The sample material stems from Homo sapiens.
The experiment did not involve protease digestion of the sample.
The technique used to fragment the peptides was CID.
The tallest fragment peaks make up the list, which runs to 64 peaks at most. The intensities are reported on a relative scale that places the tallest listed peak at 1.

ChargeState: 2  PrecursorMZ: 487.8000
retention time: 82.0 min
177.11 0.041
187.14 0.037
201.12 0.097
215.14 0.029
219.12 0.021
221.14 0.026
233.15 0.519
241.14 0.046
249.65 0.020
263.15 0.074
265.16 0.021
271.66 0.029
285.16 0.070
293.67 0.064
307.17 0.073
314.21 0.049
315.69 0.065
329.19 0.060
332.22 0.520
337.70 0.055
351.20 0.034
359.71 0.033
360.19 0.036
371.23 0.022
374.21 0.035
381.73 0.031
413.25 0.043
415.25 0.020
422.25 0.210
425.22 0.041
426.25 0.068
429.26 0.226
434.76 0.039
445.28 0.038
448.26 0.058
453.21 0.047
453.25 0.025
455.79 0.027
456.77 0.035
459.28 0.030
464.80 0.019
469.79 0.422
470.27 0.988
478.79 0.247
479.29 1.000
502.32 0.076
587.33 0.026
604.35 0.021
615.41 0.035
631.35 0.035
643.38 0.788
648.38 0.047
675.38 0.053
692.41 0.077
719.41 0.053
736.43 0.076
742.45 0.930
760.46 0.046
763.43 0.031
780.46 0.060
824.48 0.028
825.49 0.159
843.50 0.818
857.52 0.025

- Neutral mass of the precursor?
  Mass (neutral) 973.585 Da, computed as (m/z − 1.00728) × 2.

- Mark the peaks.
  233.15 -> y2 +TI, 332.22 -> y3 +V, 502.32 -> y5 +GI, 615.41 -> y6 +I, 360.19 -> b3 +VPY, 643.38 -> b6 +IGI, 742.45 -> b7 +V, 843.50 -> b8 +T, 215.14 -> y2-H2O, 314.21 -> y3-H2O, 760.46 -> y7-H2O, 857.52 -> y8-H2O, 825.49 -> b8-H2O, 479.29 -> prec-NH3++, 201.12 -> int(VT), 371.23 -> int(GIVT), 374.21 -> int(PYI)

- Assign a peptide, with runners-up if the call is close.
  {"VPYIGIVTI": "confident"}

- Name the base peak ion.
  m/z 479.29 corresponds to prec-NH3++, i.e. the whole peptide after loss of ammonia.